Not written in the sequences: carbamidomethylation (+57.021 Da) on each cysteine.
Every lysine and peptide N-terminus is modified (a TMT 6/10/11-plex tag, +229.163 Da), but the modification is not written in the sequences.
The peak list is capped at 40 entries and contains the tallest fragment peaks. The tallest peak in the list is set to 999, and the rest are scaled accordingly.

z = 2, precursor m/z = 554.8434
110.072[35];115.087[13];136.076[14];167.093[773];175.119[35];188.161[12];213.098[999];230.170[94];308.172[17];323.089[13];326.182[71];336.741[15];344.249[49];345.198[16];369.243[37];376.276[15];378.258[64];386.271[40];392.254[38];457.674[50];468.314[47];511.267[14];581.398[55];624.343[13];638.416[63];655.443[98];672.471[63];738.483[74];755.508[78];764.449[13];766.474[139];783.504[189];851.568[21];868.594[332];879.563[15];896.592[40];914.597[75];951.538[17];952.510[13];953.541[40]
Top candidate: RVLGQLHG
Certainty: 0.99
Other contenders: none
Modified residues: only the fixed ones
Formula: C46[13C]4H86N15[15N]O12
Calculated monoisotopic mass: 1107.6716 Da
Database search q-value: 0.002
Cleavage: one end was not made by the enzyme
Stretches of unproven order: H7-G8
Fragment ions:
110.072[35] = immonium H;115.087[13] = none;136.076[14] = none;167.093[773] = none;175.119[35] = none;188.161[12] = none;213.098[999] = y2;230.170[94] = cleaved tag;308.172[17] = y3-H2O;323.089[13] = none;326.182[71] = y3;336.741[15] = none;344.249[49] = none;345.198[16] = none;369.243[37] = none;376.276[15] = none;378.258[64] = none;386.271[40] = b1;392.254[38] = b5²⁺;457.674[50] = none;468.314[47] = b2-NH3;511.267[14] = y5;581.398[55] = b3-NH3;624.343[13] = y6;638.416[63] = b4-NH3;655.443[98] = b4;672.471[63] = none;738.483[74] = none;755.508[78] = a5;764.449[13] = none;766.474[139] = b5-NH3;783.504[189] = b5;851.568[21] = none;868.594[332] = a6;879.563[15] = b6-NH3;896.592[40] = b6;914.597[75] = none;951.538[17] = none;952.510[13] = none;953.541[40] = none

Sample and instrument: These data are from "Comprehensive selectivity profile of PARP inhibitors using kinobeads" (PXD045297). The sample was taken from Homo sapiens. Sample conditions: material: lysate mix of HEK293, K-562, HepG2 cells and placenta; method: kinobeads pull-down, TMT labelled. The digestion used trypsin.